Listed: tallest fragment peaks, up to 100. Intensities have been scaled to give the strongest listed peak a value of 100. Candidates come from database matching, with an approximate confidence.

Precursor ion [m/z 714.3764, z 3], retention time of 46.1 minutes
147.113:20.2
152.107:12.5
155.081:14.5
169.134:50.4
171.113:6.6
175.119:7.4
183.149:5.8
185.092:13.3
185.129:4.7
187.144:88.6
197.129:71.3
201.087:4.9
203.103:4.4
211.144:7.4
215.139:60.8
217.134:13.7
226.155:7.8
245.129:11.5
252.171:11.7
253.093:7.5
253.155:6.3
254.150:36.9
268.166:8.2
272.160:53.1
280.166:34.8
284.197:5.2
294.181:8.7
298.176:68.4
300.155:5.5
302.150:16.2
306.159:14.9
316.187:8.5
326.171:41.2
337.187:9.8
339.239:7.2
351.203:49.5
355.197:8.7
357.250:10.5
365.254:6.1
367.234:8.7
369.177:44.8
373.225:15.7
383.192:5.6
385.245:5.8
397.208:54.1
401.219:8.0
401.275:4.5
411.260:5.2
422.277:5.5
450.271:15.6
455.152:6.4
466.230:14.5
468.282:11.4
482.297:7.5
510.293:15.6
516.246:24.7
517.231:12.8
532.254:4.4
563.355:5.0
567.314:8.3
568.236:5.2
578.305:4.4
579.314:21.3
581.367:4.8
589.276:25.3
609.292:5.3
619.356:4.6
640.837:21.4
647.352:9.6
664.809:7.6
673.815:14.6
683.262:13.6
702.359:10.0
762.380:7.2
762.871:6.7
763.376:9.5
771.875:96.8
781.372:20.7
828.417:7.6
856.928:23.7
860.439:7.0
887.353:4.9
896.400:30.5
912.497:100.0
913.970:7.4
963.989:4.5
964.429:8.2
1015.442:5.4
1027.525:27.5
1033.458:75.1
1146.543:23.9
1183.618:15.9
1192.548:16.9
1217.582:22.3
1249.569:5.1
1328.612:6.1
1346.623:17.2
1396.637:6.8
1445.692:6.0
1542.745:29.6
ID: LTTLGLPVEAIHDSDIDGFK
Assignment confidence: near certain
Other possibilities: nothing close
Mods: none; Calculated mass: 2140.1052 Da; Error: +1.0 ppm; Share of listed intensity explained: 63%; Backbone bonds with an ion: 17 of 19; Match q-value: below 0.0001; Protein match: Thiol:disulfide interchange protein (dsbC, B6EMW9); Species: Aliivibrio salmonicida; Precursor neutral mass: 2140.107 Da
Marked peaks: 147.113 = y(1); 171.113 = int LG; 183.149 = int LP-CO; 185.092 = int TT-H2O; 185.129 = int AI; 187.144 = a(2); 197.129 = b(2)-H2O; 201.087 = int EA; 203.103 = int TT; 211.144 = int LP; 215.139 = b(2); 253.093 = int HD; 254.150 = int TLG-H2O; 268.166 = int GLP; 272.160 = int TLG; 284.197 = int LGL; 294.181 = y(2); 298.176 = b(3)-H2O; 300.155 = int VEA; 316.187 = b(3); 326.171 = int PVE; 351.203 = y(3); 367.234 = int GLPV; 385.245 = int TLGL; 397.208 = int PVEA; 411.260 = b(4)-H2O; 455.152 = int HDSD; 466.230 = y(4); 468.282 = b(5)-H2O; 510.293 = int PVEAI; 517.231 = y(9)^2+; 579.314 = y(5); 581.367 = b(6)-H2O; 609.292 = y(11)^2+; 647.352 = int PVEAIH; 664.809 = y(12)-H2O^2+; 673.815 = y(12)^2+; 762.871 = y(14)-H2O^2+; 763.376 = y(14)-H2O^2+ M+1; 771.875 = y(14)^2+; 781.372 = y(7); 828.417 = y(15)^2+; 856.928 = y(16)^2+; 896.400 = y(8); 963.989 = y(18)^2+; 1015.442 = y(9)-H2O; 1033.458 = y(9); 1146.543 = y(10); 1217.582 = y(11); 1328.612 = y(12)-H2O; 1346.623 = y(12); 1445.692 = y(13); 1542.745 = y(14)

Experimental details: Species: Aliivibrio salmonicida LFI1238. Proteins were proteolysed with trypsin. Setup: Q Exactive, HCD.